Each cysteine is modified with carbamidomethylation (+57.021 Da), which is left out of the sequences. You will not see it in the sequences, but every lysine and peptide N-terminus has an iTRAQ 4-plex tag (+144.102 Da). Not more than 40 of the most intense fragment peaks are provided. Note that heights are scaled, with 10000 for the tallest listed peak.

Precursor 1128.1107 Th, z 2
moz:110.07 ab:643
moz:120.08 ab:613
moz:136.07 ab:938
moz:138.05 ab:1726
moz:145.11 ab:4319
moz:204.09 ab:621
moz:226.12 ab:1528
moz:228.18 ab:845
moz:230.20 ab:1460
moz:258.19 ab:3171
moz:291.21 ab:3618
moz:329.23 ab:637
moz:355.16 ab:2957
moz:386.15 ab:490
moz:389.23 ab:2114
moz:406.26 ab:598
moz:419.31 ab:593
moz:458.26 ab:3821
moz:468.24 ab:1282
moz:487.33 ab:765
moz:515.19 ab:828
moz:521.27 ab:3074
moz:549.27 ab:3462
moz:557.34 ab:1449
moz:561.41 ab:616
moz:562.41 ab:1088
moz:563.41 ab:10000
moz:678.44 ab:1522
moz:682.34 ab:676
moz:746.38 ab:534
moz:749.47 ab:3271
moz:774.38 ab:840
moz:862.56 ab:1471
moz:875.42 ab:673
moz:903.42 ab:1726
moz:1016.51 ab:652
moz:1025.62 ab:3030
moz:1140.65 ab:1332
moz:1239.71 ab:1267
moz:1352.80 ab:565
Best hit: LMCPQEIVDYIADKK
Confidence: high, 99%
Bonds covered: 13 of 14
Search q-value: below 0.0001
From protein: Acyl carrier protein, mitochondrial (Ndufab1, Q9CR21)
Taxon: Mus musculus
Observed mass: 2254.207 Da
Order not shown by the fragments: P4-Q5
Explained peaks: imm. Y (136.07); cleaved tag (145.11); int(PQ) (226.12); a1+ (230.20); b1+ (258.19); y1+ (291.21); int(PQE) (355.16); int(CPQ) (386.15); b2+ (389.23); int(PQEI) (468.24); int(CPQE) (515.19); a3+ (521.27); b3+ (549.27); y2+ (563.41); y3+ (678.44); int(PQEIVD) (682.34); a5+ (746.38); y4+ (749.47); b5+ (774.38); y5+ (862.56); a6+ (875.42); b6+ (903.42); b7+ (1016.51); y6+ (1025.62); y7+ (1140.65); y8+ (1239.71); y9+ (1352.80)

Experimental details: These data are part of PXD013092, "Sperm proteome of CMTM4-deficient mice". The sample was sourced from Mus musculus. Conditions of this sample: material: sperm; itraq mix: Cmtm4 knockout and wild type. Proteins were subjected to digestion with trypsin. These spectra were measured on Q Exactive.